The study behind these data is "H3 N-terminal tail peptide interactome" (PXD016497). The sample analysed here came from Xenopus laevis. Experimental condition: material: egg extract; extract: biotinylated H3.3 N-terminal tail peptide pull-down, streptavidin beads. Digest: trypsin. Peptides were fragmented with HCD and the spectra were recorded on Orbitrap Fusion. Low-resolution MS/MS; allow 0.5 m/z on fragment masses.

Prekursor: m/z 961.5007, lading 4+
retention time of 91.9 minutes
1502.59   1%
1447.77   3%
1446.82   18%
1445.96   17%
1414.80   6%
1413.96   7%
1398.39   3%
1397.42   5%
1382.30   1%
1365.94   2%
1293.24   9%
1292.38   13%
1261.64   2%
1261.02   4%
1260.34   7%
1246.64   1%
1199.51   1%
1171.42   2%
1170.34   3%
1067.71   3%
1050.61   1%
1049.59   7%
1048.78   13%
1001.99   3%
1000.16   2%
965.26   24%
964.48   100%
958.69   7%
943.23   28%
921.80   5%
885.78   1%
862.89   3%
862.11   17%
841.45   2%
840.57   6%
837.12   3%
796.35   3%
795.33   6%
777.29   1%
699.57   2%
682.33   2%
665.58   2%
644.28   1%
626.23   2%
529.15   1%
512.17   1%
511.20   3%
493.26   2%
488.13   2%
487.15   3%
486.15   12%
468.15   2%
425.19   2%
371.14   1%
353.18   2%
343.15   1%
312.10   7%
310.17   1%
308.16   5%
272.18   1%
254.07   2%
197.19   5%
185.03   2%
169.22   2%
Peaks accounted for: y19+++ = 699.57; y21++ = 1170.34; y23++ = 1292.38; y23+++ = 862.11; y25++ = 1397.42; y26++ = 1445.96; y26+++ = 964.48; b9 = 840.57; b13 = 1261.02; y19++ or b21++ = 1048.78; b9 isotope = 841.45
What it could be: {"ASPSSVDPVIPPIPM(ox)NEPPPGFRDILLREGPEGFAK": 0.90}
Mods: oxidation on M15 | Calculated monoisotopic mass: 3841.9713 Da | Error: +0.6 ppm | Share of listed intensity explained: 45% | Backbone bonds with an ion: 6 of 35 | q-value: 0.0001 | Protein match: Pyruvate carboxylase (pc.L, A0A974D4L2) | Residues: 520-555 | Neutral mass: 3841.974 Da | Stretches of unproven order: A1-V9, P12-I13, P14-M15, N16-E17, P18-K36